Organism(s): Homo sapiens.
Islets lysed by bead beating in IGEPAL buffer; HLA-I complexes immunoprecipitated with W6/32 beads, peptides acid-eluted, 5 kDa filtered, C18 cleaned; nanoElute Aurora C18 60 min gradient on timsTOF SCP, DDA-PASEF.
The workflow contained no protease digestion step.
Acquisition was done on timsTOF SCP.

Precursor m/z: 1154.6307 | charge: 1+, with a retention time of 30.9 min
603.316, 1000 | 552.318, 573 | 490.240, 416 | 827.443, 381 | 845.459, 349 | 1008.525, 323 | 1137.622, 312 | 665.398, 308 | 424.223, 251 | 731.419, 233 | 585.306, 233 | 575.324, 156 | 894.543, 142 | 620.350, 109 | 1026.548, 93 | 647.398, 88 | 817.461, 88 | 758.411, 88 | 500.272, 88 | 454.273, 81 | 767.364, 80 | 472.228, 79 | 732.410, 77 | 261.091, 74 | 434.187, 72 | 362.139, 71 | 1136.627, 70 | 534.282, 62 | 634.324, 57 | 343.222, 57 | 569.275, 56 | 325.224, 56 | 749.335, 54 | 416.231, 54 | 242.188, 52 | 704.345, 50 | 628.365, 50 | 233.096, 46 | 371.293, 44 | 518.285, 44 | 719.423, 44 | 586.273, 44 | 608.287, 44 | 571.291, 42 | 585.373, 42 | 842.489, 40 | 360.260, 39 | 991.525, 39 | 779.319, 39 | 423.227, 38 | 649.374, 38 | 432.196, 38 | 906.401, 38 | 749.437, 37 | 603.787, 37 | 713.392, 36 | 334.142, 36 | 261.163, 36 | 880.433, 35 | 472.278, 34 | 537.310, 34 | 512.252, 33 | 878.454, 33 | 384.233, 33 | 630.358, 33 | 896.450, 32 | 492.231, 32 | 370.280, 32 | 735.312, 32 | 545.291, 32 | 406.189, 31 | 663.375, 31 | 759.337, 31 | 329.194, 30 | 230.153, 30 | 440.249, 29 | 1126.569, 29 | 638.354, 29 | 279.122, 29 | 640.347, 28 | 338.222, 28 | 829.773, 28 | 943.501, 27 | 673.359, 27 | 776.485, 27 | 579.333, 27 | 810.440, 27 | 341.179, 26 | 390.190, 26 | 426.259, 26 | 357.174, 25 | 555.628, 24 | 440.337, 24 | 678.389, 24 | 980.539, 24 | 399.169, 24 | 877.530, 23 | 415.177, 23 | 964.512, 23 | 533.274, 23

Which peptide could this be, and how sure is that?
METKIKNYK
Confidence: 0.99

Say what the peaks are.
424.223: y3, 552.318: y4, 665.398: y5, 894.543: y7, 261.091: b2, 362.139: b3, 490.240: b4, 603.316: b5, 731.419: b6, 845.459: b7, 1008.525: b8, 877.530: y7-NH3, 472.228: b4-H2O, 585.306: b5-H2O, 827.443: b7-H2O, 233.096: a2, 334.142: a3, 575.324: a5, 817.461: a7, 980.539: a8, 1136.627: prec-H2O, 230.153: internal TK, 242.188: internal KI, 370.280: internal KIK, 472.278: internal ETKI, 732.410: b6 iso1

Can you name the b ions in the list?
b2, b3, b4, b5, b6, b7 and b8.

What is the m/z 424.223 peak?
The annotation at m/z 424.223 is y3, which stands for the last 3 residues (NYK), charge 1+.